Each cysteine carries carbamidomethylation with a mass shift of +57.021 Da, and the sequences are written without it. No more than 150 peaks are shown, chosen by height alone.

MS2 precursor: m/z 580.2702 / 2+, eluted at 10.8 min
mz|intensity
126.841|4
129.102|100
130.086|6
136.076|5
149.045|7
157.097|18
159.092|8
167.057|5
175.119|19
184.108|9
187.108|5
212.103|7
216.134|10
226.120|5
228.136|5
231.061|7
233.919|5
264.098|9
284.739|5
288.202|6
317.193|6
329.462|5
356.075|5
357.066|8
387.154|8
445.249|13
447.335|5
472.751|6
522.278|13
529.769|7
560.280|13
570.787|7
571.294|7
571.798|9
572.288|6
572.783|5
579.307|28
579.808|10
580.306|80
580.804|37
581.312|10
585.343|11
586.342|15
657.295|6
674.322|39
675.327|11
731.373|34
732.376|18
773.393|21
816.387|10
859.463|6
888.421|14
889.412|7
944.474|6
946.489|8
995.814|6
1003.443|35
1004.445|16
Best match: GVDDVNDQAAR
Posterior probability: 0.99
Modifications: none
Elemental formula: C45H74N16O20
Calculated mass: 1158.5265 Da
Intensity explained: 41%
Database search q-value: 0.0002
Observed mass: 1158.526 Da
Assigned peaks:
m/z 129.102: a2
m/z 157.097: b2
m/z 175.119: y1
m/z 231.061: internal-DD
m/z 317.193: y3
m/z 387.154: b4
m/z 445.249: y4
m/z 560.280: y5
m/z 657.295: y6-17
m/z 674.322: y6
m/z 675.327: y6 13C
m/z 773.393: y7
m/z 888.421: y8
m/z 1003.443: y9
m/z 1004.445: y9 13C

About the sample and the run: Proteins were proteolysed with trypsin. For these measurements the instrument was Q Exactive HF.